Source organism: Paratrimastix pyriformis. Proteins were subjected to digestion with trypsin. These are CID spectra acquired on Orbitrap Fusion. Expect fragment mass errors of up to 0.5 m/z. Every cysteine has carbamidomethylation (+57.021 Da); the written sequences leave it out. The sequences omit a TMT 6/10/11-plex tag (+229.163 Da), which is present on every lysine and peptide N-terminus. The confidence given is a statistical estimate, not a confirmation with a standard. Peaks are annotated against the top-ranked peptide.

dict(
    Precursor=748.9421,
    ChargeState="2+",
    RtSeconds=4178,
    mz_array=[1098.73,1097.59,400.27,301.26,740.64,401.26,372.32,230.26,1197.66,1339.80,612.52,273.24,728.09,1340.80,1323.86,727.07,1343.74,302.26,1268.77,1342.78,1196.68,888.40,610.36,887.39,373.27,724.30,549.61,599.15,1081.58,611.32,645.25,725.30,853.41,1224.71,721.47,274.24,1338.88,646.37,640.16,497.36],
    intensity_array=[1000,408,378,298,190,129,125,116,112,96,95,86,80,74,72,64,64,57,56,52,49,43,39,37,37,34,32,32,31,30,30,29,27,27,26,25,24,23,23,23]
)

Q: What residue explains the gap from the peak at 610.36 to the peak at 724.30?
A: gap=113.94; residue=asparagine (N); residue mass=114.04

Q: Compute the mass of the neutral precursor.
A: It comes to 1495.870 Da, via (m/z − 1.00728) × 2.

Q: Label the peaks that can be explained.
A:
m/z 373.27: y3
m/z 645.25: y6
m/z 887.39: y8
m/z 1097.59: y10
m/z 1196.68: y11
m/z 301.26: b1
m/z 400.27: b2
m/z 497.36: b3
m/z 610.36: b4
m/z 724.30: b5
m/z 273.24: a1
m/z 372.32: a2
m/z 740.64: prec-NH3²⁺
m/z 401.26: b2 M+1

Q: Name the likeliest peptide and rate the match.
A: AVPINQGTNVVR
Posterior probability: 99%
Also possible: -

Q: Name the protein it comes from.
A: Uncharacterized protein (PAPYR_4673, A0ABQ8UJH8), residues 649 to 660.

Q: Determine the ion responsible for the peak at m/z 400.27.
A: m/z 400.27 is identified as b2, representing the first 2 residues (AV), charge 1+.

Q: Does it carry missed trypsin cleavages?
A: It has none.